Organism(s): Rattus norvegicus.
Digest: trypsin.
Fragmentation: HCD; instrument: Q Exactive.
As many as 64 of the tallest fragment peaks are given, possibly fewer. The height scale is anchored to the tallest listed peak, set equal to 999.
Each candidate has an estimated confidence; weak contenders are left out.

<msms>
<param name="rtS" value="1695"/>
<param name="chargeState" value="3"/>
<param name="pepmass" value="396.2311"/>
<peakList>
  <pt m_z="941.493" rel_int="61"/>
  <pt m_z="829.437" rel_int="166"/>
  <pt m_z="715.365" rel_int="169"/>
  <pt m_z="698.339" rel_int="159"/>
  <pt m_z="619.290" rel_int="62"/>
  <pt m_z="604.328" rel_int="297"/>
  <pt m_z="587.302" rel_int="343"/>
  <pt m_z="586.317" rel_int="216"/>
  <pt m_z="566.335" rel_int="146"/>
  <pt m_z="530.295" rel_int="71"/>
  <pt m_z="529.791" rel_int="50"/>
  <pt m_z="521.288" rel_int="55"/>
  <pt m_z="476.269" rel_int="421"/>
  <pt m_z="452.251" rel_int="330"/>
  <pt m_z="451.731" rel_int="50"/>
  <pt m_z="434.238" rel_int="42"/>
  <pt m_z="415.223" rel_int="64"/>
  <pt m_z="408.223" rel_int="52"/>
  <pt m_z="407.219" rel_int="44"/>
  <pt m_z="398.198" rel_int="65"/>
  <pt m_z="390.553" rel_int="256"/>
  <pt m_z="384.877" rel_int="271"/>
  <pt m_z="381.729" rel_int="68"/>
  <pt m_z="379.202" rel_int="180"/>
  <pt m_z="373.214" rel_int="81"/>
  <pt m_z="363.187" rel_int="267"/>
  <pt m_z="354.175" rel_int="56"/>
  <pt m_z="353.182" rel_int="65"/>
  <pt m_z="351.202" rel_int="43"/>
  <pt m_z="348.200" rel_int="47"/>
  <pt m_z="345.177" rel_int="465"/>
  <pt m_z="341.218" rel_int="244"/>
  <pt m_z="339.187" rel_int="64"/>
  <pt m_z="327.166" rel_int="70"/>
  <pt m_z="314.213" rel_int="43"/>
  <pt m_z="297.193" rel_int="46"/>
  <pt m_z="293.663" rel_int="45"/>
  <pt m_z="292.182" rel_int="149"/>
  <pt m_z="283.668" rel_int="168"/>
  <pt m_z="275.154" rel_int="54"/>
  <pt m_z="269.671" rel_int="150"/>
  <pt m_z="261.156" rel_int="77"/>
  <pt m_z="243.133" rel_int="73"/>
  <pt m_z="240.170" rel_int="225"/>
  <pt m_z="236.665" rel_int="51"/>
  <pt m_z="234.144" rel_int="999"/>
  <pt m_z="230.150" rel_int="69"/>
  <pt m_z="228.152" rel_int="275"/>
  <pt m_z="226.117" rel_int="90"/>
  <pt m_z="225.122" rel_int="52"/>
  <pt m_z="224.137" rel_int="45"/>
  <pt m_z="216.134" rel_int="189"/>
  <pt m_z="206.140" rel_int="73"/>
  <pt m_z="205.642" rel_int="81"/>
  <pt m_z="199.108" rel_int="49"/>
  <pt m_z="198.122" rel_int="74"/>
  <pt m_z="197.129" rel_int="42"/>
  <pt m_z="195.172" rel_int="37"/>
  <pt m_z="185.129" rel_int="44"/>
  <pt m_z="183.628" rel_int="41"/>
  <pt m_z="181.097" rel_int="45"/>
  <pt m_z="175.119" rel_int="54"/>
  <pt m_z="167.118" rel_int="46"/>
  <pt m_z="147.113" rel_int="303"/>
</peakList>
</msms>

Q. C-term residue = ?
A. It is lysine (K).

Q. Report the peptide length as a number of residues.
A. A total of 10 residues.

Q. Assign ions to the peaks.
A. y1 +K at 147.113, y2 +S at 234.144, y3 +E at 363.187, y4 +L at 476.269, y5 +Q at 604.328, y7 +PQ at 829.437, y7(2+) at 415.223, y9(2+) +KT at 529.791, b4(2+) at 228.152, b5(2+) +Q at 292.182, y2-18 at 216.134, y3-18 at 345.177, y5-18 at 586.317, y5-17 at 587.302, y5-18(2+) at 293.663, y6-17 at 715.365, y9-17(2+) at 521.288, b2-17 at 240.170, b3-17 at 341.218, b5-17 at 566.335, b5-17(2+) at 283.668, prec-17(3+) at 390.553, int TP-18 at 181.097, int PQ-28 at 198.122, int TP at 199.108, int LE-18 at 225.122, int PQ at 226.117, int KT at 230.150, int LE at 243.133, int TPQ at 327.166, int PQQ at 354.175

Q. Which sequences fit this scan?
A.
* KKTPQQLESK 0.99

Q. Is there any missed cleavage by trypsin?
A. 2 missed, following K1 and K2.

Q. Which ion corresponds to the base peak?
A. For m/z 234.144, the assignment is y2: the last 2 residues (SK), charge 1+.

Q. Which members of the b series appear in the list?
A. b4 and b5.